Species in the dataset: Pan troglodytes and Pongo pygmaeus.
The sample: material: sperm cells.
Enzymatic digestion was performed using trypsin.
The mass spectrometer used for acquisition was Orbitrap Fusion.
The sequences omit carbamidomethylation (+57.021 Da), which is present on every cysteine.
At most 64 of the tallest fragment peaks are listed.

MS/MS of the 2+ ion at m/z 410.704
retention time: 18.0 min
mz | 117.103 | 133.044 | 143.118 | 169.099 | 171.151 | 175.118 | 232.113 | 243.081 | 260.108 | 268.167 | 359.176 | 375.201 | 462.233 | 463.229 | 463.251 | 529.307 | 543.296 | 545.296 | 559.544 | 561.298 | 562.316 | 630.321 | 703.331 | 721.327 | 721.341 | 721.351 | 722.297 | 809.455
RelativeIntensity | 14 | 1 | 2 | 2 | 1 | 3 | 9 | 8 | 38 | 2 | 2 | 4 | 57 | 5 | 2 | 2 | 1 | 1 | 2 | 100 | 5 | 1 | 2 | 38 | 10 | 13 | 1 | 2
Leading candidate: VCVSAER
Assignment confidence: high, 99%
Chemical formula: C32H57N11O12S
Calculated monoisotopic mass: 819.3909 Da
Bond coverage: 5 of 6
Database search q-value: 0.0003
Organism: Pan troglodytes
Residues the ladder does not order: A5-E6
Annotated peaks:
- y5, 561.298
- y4, 462.233
- b2, 260.108
- y6, 721.327
- a2, 232.113
- y3, 375.201
- y1, 175.118
- y6-H2O, 703.331
- b3, 359.176
- y5-H2O, 543.296
- C(cam) immonium, 133.044